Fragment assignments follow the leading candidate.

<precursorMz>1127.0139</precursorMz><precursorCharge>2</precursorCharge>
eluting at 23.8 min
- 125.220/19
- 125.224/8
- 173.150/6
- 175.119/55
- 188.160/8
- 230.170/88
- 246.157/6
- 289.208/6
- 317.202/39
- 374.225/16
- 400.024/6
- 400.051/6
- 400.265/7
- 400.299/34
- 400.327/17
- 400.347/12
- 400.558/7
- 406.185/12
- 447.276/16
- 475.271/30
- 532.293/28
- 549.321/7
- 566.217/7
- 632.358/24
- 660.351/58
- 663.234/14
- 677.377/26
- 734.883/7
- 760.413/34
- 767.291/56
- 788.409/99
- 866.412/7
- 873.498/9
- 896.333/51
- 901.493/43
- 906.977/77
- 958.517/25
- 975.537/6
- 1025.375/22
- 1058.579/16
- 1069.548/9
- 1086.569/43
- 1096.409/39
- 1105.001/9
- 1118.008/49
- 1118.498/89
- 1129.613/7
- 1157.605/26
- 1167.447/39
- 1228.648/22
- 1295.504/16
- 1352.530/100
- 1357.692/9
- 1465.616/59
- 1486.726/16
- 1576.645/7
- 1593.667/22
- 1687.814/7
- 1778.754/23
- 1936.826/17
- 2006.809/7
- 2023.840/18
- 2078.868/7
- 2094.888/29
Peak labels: 1352.530 y12, 788.409 b6, 1118.498 p-NH3^2, 230.170 whole tag, 1465.616 y13, 660.351 b5, 767.291 y6, 175.119 y1, 896.333 y7, 1118.008 p-H2O^2, 901.493 b7, 1086.569 b9, 1096.409 y9, 317.202 b1, 1167.447 y10, 760.413 a6, 475.271 b3, 532.293 b4, 1157.605 b10, 958.517 b8, 632.358 a5, 1778.754 y16, 1025.375 y8, 1593.667 y14, 1228.648 b11, 1936.826 y18, 447.276 a3, 1486.726 b13, 1058.579 a9, 374.225 b2, 1295.504 y11, 663.234 y5-NH3, 406.185 y3, 873.498 a7, 1357.692 b12, 1069.548 b9-NH3, 1576.645 y14-NH3, 1687.814 b15, 566.217 y4, 1129.613 a10, 246.157 y2, 289.208 a1
Peptide matches: {"(tmt)-SGTGQQLGQAAEESNC(cam)C(cam)AR": 0.99}
Mods: a TMT 6/10/11-plex tag on the N-terminus, carbamidomethylation on C16 and carbamidomethylation on C17
Elemental formula: C84[13C]4H146N29[15N]O35S2
Calculated mass: 2252.0113 Da
Precursor error: +0.9 ppm
Explained intensity: 80%
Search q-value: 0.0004
Organism: Rattus norvegicus
Measured neutral mass: 2252.013 Da
Residues the ladder does not order: S14-N15

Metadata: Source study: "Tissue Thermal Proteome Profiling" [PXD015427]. The origin of the sample is Rattus norvegicus. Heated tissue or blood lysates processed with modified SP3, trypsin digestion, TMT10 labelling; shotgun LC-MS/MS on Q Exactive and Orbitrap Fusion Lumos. Proteins were digested with trypsin. The fragments were produced by HCD.